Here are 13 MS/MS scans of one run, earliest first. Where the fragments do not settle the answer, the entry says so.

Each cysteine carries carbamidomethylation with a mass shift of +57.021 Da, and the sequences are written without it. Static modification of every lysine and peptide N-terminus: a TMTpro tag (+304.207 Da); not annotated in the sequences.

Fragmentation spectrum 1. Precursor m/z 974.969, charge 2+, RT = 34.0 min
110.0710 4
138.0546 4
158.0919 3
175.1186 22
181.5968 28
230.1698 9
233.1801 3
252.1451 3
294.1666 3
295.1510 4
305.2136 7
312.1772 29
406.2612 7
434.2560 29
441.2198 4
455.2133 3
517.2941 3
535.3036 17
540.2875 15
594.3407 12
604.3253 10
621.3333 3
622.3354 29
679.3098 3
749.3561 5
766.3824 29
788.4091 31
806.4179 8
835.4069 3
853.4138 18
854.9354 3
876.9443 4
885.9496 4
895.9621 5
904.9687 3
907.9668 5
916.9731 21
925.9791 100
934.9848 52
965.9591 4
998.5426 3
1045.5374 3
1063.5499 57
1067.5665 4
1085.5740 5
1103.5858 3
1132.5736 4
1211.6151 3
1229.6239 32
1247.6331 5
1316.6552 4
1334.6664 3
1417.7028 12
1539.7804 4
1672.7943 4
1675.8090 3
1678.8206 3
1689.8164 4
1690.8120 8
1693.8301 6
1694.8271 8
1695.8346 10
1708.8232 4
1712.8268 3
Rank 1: ETSPS(ph)PLSPEVEHR, 0.95
Calculated mass: 1947.9264 Da | Species: Mus musculus
What each peak is:
ion	m/z
imm H	110.07
y(1)-17	158.09
y(1)	175.12
y(2)-18	294.17
y(2)-17	295.15
intact tag	305.21
y(2)	312.18
a(1)	406.26
b(1)	434.26
y(3)	441.22
internal PEVE	455.21
b(2)-18	517.29
b(2)	535.30
y(4)	540.29
a(3)	594.34
b(3)-18	604.33
b(3)	622.34
y(6)-17	749.36
y(6)	766.38
b(5)-98	788.41
y(7)-18	835.41
y(7)	853.41
p-98(2+)	925.98
p-18(2+)	965.96
b(7)-98	998.54
y(9)-18	1045.54
y(9)	1063.55
b(8)-98	1085.57
y(10)-98	1132.57
y(11)-98	1229.62
y(12)-98	1316.66
y(13)-98	1417.70
b(12)-98	1539.78

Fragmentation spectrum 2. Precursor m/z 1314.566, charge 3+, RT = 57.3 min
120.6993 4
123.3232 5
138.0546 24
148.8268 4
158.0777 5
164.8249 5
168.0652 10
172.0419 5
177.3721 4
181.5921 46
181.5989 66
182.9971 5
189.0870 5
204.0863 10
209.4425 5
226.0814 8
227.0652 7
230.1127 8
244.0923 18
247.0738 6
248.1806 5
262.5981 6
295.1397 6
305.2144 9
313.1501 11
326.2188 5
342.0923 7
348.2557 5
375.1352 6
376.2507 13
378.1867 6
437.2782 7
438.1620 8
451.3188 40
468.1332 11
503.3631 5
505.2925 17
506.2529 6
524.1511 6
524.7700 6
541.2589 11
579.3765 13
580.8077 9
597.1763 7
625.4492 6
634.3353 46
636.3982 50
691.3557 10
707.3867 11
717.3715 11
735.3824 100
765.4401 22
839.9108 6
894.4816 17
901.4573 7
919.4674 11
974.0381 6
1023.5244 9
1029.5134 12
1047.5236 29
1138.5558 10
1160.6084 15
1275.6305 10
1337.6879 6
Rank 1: AEETPSQLDQDTQVQDMDEGS(ph)DDEEEGQK, 0.55 or AEETPSQLDQDT(ph)QVQDMDEGSDDEEEGQK, 0.40
The peaks do not settle the modification site.
Species: Mus musculus
What each peak is (top candidate):
ion	m/z
internal TQ	230.11
internal DQ	244.09
internal DM	247.07
internal PSQ-18	295.14
intact tag	305.21
internal PSQ	313.15
a(1)	348.26
internal QDM	375.14
b(1)	376.25
y(1)	451.32
b(2)	505.29
internal PSQLD	541.26
y(2)	579.38
b(3)	634.34
y(3)	636.40
a(4)	707.39
b(4)-18	717.37
b(4)	735.38
y(4)	765.44
y(5)	894.48
b(6)-18	901.46
b(6)	919.47
y(6)	1023.52
b(7)-18	1029.51
b(7)	1047.52
y(7)	1138.56
b(8)	1160.61
b(9)	1275.63

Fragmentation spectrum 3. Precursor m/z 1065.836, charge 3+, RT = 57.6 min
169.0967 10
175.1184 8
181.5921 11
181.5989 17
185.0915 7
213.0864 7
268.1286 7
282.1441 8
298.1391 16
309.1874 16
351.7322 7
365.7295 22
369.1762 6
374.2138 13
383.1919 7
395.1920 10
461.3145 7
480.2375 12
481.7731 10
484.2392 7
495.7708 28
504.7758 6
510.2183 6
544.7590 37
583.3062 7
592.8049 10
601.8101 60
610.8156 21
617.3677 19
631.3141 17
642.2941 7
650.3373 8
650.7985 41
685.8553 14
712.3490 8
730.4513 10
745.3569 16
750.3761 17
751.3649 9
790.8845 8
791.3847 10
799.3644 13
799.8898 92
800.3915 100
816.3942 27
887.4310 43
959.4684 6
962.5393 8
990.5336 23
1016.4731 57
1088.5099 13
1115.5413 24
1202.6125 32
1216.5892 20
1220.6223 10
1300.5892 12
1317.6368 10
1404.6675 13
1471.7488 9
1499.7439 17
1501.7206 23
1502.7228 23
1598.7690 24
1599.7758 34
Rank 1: RSS(ph)LMEPDPAEPPSTTVEAANGAEQAR, 0.65 or RS(ph)SLMEPDPAEPPSTTVEAANGAEQAR, 0.35
The peaks do not settle the modification site.
Species: Mus musculus
What each peak is (top candidate):
ion	m/z
internal PA	169.10
y(1)	175.12
internal PS	185.09
internal PD	213.09
internal PPS	282.14
internal PAE	298.14
b(3)-98(2+)	309.19
b(4)-98(2+)	365.73
y(3)	374.21
internal PPST	383.19
internal PAEP	395.19
b(1)	461.31
b(5)(2+)	480.24
internal PPSTT	484.24
b(6)-98(2+)	495.77
internal PDPAE	510.22
b(6)(2+)	544.76
internal PPSTTV	583.31
b(8)-98(2+)	601.81
b(3)-98	617.37
y(6)	631.31
b(9)-98(2+)	650.34
b(8)(2+)	650.80
b(10)-98(2+)	685.86
b(4)-98	730.45
y(7)	745.36
b(11)-98(2+)	750.38
y(15)(2+)	751.36
y(16)-18(2+)	790.88
y(16)-17(2+)	791.38
b(11)(2+)	799.36
y(16)(2+)	799.89
y(16)(2+) 13C	800.39
y(8)	816.39
y(9)	887.43
b(5)	959.47
b(6)-98	990.53
y(10)	1016.47
b(6)	1088.51
y(11)	1115.54
b(8)-98	1202.61
y(12)	1216.59
b(8)	1300.59
y(13)	1317.64
y(14)	1404.67
b(11)-98	1499.74
y(15)	1501.72
y(15) 13C	1502.72
y(16)	1598.77
y(16) 13C	1599.78

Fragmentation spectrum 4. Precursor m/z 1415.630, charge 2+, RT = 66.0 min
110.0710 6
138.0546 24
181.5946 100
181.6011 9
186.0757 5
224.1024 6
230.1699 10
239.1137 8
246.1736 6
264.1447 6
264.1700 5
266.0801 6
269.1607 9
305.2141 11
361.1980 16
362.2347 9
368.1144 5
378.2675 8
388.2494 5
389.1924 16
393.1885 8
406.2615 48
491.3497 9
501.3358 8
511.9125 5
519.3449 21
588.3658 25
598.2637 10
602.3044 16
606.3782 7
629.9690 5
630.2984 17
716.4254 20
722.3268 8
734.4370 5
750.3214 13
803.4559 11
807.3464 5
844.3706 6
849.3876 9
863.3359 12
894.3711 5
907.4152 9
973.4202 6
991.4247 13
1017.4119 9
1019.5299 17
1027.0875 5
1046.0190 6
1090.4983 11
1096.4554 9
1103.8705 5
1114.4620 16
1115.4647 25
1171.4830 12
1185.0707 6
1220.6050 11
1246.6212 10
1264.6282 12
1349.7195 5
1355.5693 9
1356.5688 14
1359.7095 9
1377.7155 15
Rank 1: TLSQS(ph)SESGTLPSGPPGHTMEVSC, 0.55 or TLSQSS(ph)ESGTLPSGPPGHTMEVSC, 0.25 or TLSQSSES(ph)GTLPSGPPGHTMEVSC, 0.10 or TLSQSSESGT(ph)LPSGPPGHTMEVSC, 0.05
The peaks do not settle the modification site.
Species: Mus musculus
What each peak is (top candidate):
ion	m/z
imm H	110.07
y(2)	266.08
intact tag	305.21
a(1)	378.27
internal PPGH	389.19
internal PGHT	393.19
b(1)	406.26
a(2)	491.35
b(2)-18	501.34
b(2)	519.34
b(3)-18	588.37
b(3)	606.38
b(4)-18	716.43
b(4)	734.44
b(5)-98	803.46
y(7)	863.34
y(9)	1017.41
b(7)-98	1019.53
y(10)-18	1096.46
y(10)	1114.46
y(11)	1171.48
b(10)-98	1264.63
y(13)	1355.57
y(13) 13C	1356.57
b(11)-98	1377.72

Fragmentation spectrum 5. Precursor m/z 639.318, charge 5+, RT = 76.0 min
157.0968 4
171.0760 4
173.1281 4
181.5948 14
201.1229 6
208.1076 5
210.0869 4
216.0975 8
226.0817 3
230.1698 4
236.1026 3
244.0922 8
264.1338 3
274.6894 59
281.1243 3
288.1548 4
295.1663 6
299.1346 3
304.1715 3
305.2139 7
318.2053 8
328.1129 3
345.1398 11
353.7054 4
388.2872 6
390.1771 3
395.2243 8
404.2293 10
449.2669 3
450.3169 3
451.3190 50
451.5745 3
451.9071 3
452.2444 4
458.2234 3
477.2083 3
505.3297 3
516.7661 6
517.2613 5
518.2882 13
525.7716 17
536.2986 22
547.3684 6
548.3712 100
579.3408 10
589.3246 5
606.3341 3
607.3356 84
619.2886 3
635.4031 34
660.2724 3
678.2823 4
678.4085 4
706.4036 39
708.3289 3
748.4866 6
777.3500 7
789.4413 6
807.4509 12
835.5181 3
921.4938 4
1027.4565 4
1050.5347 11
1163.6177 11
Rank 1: GSSAVTNELCS(ph)PPGSSNVAGTSLSPK, 0.65 or GSSAVTNELCSPPGSSNVAGT(ph)SLSPK, 0.10 or GSSAVTNELCSPPGSS(ph)NVAGTSLSPK, 0.10 or GSSAVTNELCSPPGS(ph)SNVAGTSLSPK, 0.10
The peaks do not settle the modification site.
Species: Mus musculus
What each peak is (top candidate):
ion	m/z
internal VT-28	173.13
internal VT	201.12
internal TN	216.10
internal NE-18	226.08
internal NE	244.09
y(2)(2+)	274.69
internal SLS	288.15
intact tag	305.21
y(3)(2+)	318.21
internal TNE	345.14
b(2)	449.27
y(1)	451.32
internal TNEL	458.22
b(3)-18	518.29
b(3)	536.30
y(2)	548.37
a(4)	579.34
b(4)-18	589.32
b(4)	607.34
y(3)	635.40
a(5)	678.41
b(5)	706.40
y(4)	748.49
b(6)-18	789.44
b(6)	807.45
y(5)	835.52
b(7)	921.49
b(8)	1050.53
b(9)	1163.62

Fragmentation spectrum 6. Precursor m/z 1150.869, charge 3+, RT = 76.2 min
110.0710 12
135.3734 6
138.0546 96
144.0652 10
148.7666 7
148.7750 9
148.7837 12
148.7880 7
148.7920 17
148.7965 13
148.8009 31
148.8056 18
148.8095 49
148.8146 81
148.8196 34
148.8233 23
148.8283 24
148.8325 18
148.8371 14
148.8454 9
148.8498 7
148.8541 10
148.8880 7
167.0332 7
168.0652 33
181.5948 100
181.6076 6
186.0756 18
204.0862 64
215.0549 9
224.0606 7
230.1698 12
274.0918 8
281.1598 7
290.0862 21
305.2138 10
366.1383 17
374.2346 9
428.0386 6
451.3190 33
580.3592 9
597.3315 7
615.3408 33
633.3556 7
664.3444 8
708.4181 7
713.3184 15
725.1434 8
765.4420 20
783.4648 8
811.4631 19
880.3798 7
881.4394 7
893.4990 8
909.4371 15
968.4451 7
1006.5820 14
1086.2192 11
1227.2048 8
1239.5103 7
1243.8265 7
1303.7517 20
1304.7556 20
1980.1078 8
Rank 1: S(ph)TAS(ph)PVPCEEQCHSLPTVLQGQEK, 0.70 or ST(ph)AS(ph)PVPCEEQCHSLPTVLQGQEK, 0.10 or S(ph)T(ph)ASPVPCEEQCHSLPTVLQGQEK, 0.05
The peaks do not settle the modification site.
Species: Mus musculus
What each peak is (top candidate):
ion	m/z
imm H	110.07
intact tag	305.21
y(1)	451.32
y(2)	580.36
y(3)	708.42
b(4)-98	713.32
y(4)	765.44
y(5)	893.50
b(6)-98	909.44
y(6)	1006.58
y(9)	1303.75
y(9) 13C	1304.76

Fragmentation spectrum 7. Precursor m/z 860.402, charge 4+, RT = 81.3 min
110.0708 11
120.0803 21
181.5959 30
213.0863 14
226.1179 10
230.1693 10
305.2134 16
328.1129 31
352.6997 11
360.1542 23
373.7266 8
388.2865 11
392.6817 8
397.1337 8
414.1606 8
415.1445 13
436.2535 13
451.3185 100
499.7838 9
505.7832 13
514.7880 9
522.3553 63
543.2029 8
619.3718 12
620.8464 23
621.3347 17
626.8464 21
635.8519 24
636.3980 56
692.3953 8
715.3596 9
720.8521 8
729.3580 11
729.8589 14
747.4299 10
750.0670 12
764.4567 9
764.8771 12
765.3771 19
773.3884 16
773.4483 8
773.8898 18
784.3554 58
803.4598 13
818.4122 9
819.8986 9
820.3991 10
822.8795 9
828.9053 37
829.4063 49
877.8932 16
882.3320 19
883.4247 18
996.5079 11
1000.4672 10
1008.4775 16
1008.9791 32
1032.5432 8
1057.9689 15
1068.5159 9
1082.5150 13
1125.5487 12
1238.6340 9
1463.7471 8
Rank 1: MGQAGS(ph)TISNSHAQPFDFPDDSQNAK, 0.70 or MGQAGST(ph)ISNSHAQPFDFPDDSQNAK, 0.15 or MGQAGSTISNS(ph)HAQPFDFPDDSQNAK, 0.10 or MGQAGSTIS(ph)NSHAQPFDFPDDSQNAK, 0.05
The peaks do not settle the modification site.
Species: Mus musculus
What each peak is (top candidate):
ion	m/z
imm H	110.07
imm F	120.08
intact tag	305.21
internal PDD	328.11
internal PFD	360.15
internal PDDS	415.14
b(1)	436.25
y(1)	451.32
y(2)	522.36
internal PDDSQ	543.20
y(3)-17	619.37
b(3)	621.33
y(3)	636.40
y(10)(2+)	720.85
b(12)-98(2+)	729.36
b(12)-98(2+) 13C	729.86
y(4)-17	747.43
y(4)	764.46
b(13)-98(2+)	764.88
b(13)-98(2+) 13C	765.38
b(6)-98	818.41
b(14)-98(2+)	828.91
b(14)-98(2+) 13C	829.41
b(14)(2+)	877.89
b(17)-98(2+)	1008.48
b(17)-98(2+) 13C	1008.98
b(8)-98	1032.54

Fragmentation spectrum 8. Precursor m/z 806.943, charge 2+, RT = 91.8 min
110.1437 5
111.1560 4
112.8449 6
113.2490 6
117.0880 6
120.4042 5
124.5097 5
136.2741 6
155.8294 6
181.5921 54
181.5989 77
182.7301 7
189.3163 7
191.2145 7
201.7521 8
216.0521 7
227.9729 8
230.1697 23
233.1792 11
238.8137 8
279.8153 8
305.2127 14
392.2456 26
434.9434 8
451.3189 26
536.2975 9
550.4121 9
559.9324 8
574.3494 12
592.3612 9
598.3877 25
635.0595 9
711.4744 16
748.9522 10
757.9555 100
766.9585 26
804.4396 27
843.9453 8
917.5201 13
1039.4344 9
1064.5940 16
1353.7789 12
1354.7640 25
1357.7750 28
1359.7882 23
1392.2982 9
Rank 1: SLST(ph)ELFK, 0.45 or SLST(ph)EIFK, 0.45 or SLS(ph)TELFK, 0.10
What each peak is (top candidate):
ion	m/z
intact tag	305.21
b(1)	392.25
y(1)	451.32
b(3)-18	574.35
b(3)	592.36
y(2)	598.39
y(3)	711.47
p-98(2+)	757.96
b(5)-98	804.44
b(6)-98	917.52
b(7)-98	1064.59

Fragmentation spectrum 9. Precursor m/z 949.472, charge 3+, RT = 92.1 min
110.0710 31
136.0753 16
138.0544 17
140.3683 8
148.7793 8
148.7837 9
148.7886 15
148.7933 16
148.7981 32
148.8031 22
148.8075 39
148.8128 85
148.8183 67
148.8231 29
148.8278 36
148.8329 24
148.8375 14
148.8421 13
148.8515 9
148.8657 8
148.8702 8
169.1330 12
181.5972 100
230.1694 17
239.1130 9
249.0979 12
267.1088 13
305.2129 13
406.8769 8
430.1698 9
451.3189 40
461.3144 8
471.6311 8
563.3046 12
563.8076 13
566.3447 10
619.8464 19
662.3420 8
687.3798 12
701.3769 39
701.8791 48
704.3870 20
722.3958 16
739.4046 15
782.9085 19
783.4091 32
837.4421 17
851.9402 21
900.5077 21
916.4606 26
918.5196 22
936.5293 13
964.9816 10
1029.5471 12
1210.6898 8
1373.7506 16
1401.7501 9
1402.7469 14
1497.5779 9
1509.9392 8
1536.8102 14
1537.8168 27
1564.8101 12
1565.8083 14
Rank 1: RYDLLCLYYHEPVSS(ph)DK, 0.55 or RYDLLCLYYHEPVS(ph)SDK, 0.45
The peaks do not settle the modification site.
Species: Mus musculus
What each peak is (top candidate):
ion	m/z
imm H	110.07
imm Y	136.08
intact tag	305.21
internal YHE	430.17
y(1)	451.32
b(1)	461.31
b(6)(2+)	563.30
b(6)(2+) 13C	563.81
y(2)	566.34
b(7)(2+)	619.85
b(8)(2+)	701.38
b(8)(2+) 13C	701.88
y(4)-98	722.40
b(3)	739.40
b(9)(2+)	782.91
b(9)(2+) 13C	783.41
y(6)-98	918.52
a(8)	1373.75
b(8)	1401.75
b(8) 13C	1402.75
a(9)	1536.81
b(9)	1564.81
b(9) 13C	1565.81

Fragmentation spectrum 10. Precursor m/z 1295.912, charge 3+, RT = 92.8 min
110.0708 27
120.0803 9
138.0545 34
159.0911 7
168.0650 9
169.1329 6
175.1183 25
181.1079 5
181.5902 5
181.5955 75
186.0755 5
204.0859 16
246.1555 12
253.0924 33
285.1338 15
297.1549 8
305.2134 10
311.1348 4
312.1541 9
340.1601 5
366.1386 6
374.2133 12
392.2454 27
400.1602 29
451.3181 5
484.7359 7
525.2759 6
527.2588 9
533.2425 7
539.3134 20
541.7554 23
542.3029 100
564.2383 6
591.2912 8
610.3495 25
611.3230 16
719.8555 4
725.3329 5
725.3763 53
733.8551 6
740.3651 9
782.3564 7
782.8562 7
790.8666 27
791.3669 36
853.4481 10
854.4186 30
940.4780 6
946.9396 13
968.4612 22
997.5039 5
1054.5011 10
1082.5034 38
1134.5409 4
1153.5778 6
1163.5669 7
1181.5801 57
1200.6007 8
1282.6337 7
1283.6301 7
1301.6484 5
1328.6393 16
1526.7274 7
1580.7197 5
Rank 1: SFADENNVFHDPVDGWQNETPSGSLES(ph)PAQAR, 0.99
Calculated mass: 3884.7240 Da
What each peak is:
ion	m/z
imm H	110.07
imm F	120.08
imm W	159.09
y(1)	175.12
y(2)	246.16
internal HD	253.09
internal FH	285.13
internal PAQ	297.15
intact tag	305.21
internal DPV	312.15
y(3)	374.21
b(1)	392.25
internal FHD	400.16
y(5)-17	525.28
b(2)	539.31
y(5)	542.30
y(12)-98(2+)	591.29
b(3)	610.35
y(6)-98	611.32
b(4)	725.38
y(7)-98	740.37
b(11)-17(2+)	782.36
b(11)-17(2+) 13C	782.86
b(11)(2+)	790.87
b(11)(2+) 13C	791.37
y(8)-98	853.45
b(5)	854.42
y(9)-98	940.48
b(6)	968.46
y(10)-98	997.50
b(7)	1082.50
a(8)	1153.58
b(8)-18	1163.57
b(8)	1181.58
y(13)-98	1282.63
y(13)-98 13C	1283.63
b(9)	1328.64
b(11)	1580.72

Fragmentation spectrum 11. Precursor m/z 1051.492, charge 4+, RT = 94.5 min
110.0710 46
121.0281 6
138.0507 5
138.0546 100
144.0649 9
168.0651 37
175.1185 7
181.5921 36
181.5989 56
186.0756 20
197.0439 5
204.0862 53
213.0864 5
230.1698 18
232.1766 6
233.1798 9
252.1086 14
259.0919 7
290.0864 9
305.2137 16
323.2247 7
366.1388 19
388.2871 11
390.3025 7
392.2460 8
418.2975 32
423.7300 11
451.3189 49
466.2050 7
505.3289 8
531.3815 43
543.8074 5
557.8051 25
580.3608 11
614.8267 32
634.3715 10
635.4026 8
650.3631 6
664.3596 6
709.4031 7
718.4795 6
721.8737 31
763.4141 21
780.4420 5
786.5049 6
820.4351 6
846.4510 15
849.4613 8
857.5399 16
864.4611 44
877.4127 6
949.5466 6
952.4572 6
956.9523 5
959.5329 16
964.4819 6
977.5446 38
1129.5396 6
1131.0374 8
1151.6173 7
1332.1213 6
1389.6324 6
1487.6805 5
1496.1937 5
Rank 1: SLEETLHNVDLSSDDELPRDEEALEDS(ph)AEEK, 0.98
Calculated mass: 4201.9561 Da | Species: Mus musculus
What each peak is:
ion	m/z
imm H	110.07
intact tag	305.21
b(1)	392.25
y(1)	451.32
internal HNVD	466.21
b(2)	505.33
b(7)(2+)	557.81
y(2)	580.36
b(8)(2+)	614.83
b(3)	634.37
b(9)(2+)	664.36
y(3)	709.40
b(10)(2+)	721.87
b(4)	763.41
y(4)	780.44
b(5)-18	846.45
y(5)-98	849.46
b(5)	864.46
a(6)	949.55
y(14)-98(2+)	952.46
b(6)-18	959.53
y(6)-98	964.48
b(6)	977.54
y(17)-98(2+)	1131.04
y(21)-98(2+)	1332.12
y(22)-98(2+)	1389.63
y(24)-98(2+)	1496.19

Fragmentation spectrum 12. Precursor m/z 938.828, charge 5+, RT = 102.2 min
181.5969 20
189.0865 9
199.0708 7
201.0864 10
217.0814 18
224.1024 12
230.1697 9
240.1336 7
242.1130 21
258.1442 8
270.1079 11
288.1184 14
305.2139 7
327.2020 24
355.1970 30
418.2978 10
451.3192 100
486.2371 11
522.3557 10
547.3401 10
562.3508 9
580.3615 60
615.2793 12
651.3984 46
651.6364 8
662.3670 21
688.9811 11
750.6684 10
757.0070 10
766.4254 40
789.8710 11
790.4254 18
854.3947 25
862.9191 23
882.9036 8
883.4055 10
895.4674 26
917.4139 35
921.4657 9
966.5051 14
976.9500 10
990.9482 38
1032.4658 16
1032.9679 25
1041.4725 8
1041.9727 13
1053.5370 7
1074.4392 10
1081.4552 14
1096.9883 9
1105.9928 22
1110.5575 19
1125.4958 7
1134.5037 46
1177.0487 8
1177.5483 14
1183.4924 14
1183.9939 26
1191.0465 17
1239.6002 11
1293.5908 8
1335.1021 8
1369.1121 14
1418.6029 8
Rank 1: LEDQMQEDREEGS(ph)FTEGLSEASLPSGLMEGSAEDAEK, 0.98
Calculated mass: 4689.1120 Da | Species: Mus musculus
What each peak is:
ion	m/z
internal SE-28	189.09
internal SE-18	199.07
internal EA	201.09
internal SE	217.08
internal PSG-18	224.10
internal GLS-18	240.13
internal PSG	242.11
internal GLS	258.14
internal TEG-18	270.11
internal TEG	288.12
intact tag	305.21
internal LPSG	355.20
b(1)	418.30
y(1)	451.32
internal PSGLM	486.24
b(2)	547.34
y(2)-18	562.35
y(2)	580.36
internal PSGLME	615.28
y(3)	651.40
b(3)	662.37
y(4)	766.43
b(10)(2+)	789.87
b(4)	790.43
b(11)(2+)	854.39
y(14)(2+)	862.92
b(12)(2+)	882.90
b(12)(2+) 13C	883.41
y(5)	895.47
b(13)-98(2+)	917.41
b(5)	921.47
y(6)	966.51
b(14)-98(2+)	990.95
b(15)-98(2+)	1041.47
b(15)-98(2+) 13C	1041.97
y(7)	1053.54
b(15)-18(2+)	1081.46
b(16)-98(2+)	1105.99
y(8)	1110.56
b(17)-98(2+)	1134.50
b(17)(2+)	1183.49
b(17)(2+) 13C	1183.99
b(18)-98(2+)	1191.05
y(9)	1239.60
b(8)	1293.59
b(22)-17(2+)	1418.60

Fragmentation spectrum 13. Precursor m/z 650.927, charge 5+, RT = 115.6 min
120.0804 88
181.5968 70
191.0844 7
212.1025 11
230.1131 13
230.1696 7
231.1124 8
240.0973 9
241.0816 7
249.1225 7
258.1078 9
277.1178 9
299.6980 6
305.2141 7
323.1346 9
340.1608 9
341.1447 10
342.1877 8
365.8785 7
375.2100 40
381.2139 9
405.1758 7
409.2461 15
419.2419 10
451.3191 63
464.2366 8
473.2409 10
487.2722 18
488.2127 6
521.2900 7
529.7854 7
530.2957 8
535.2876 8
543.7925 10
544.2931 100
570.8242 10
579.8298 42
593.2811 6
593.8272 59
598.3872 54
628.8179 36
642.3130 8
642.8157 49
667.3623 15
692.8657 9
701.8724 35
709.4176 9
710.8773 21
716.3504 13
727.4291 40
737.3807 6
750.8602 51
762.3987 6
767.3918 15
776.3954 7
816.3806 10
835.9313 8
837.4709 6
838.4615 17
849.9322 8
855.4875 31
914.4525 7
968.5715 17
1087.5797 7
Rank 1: RIEGGSS(ph)NVFSMFEQTQIQEFK, 0.50 or RIEGGS(ph)SNVFSMFEQTQIQEFK, 0.45
The peaks do not settle the modification site.
What each peak is (top candidate):
ion	m/z
imm F	120.08
internal QT-18	212.10
internal QT	230.11
internal EQ-18	240.10
internal FE-28	249.12
internal EQ	258.11
internal FE	277.12
y(2)(2+)	299.70
intact tag	305.21
internal FEQ	405.18
b(5)(2+)	409.25
y(4)-18(2+)	419.24
y(1)	451.32
b(7)-98(2+)	487.27
b(8)-98(2+)	544.29
b(8)(2+)	593.28
b(9)-98(2+)	593.83
y(2)	598.39
b(9)(2+)	642.82
b(10)-98(2+)	667.36
y(3)-18	709.42
b(11)-98(2+)	710.88
b(10)(2+)	716.35
y(3)	727.43
b(11)-18(2+)	750.86
b(12)-98(2+)	776.40
b(12)-18(2+)	816.38
y(4)-18	837.47
y(4)-17	838.46
b(13)-98(2+)	849.93
y(4)	855.49
b(14)-98(2+)	914.45
y(5)	968.57
b(8)-98	1087.58

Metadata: The sample originates from Mus musculus. Sample details: strain: Collaborative Cross strains (mixed in multiplex); material: heart; treatment: fasted 6 hours; extract: Fe-NTA phosphopeptide enrichment; multiplexed samples: male and female mice of 58 Collaborative Cross strains plus pooled reference. The sample was digested using trypsin. The peptide ions were fragmented by HCD.